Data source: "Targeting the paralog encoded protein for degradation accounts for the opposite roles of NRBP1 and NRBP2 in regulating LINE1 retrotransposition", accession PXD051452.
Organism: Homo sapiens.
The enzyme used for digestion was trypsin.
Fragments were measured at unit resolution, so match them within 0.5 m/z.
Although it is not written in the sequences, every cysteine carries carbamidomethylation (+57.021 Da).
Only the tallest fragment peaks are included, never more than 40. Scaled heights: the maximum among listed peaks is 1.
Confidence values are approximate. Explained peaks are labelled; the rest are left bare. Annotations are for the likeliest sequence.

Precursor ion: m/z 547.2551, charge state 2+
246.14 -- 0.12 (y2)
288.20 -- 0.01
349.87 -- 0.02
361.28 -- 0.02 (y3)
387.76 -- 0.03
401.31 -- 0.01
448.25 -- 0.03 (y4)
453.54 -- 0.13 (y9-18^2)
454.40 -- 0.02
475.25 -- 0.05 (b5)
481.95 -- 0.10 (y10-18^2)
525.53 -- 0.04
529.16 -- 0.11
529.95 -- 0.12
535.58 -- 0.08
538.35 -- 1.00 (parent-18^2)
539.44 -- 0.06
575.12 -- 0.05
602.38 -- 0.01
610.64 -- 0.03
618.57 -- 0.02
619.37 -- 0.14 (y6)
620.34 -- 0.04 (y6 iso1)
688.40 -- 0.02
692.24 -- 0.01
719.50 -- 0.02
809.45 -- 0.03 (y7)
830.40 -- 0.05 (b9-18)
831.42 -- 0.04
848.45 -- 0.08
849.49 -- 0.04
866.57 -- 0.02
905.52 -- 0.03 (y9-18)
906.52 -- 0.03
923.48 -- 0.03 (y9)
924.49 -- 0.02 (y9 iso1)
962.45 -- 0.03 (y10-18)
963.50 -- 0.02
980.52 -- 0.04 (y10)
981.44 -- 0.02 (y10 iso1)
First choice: IGGGW[+3.9949]GNSDAR
Reliability: high, 90%
Modified residues: oxidation to kynurenine on W5
Molecular formula: C44H68N16O17
Explained intensity: 68%
Backbone bonds with an ion: 7 of 10
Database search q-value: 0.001
From protein: Trinucleotide repeat-containing gene 6A protein (TNRC6A, Q8NDV7)
Order not fixed by the main ion series: G6-N7, A10-R11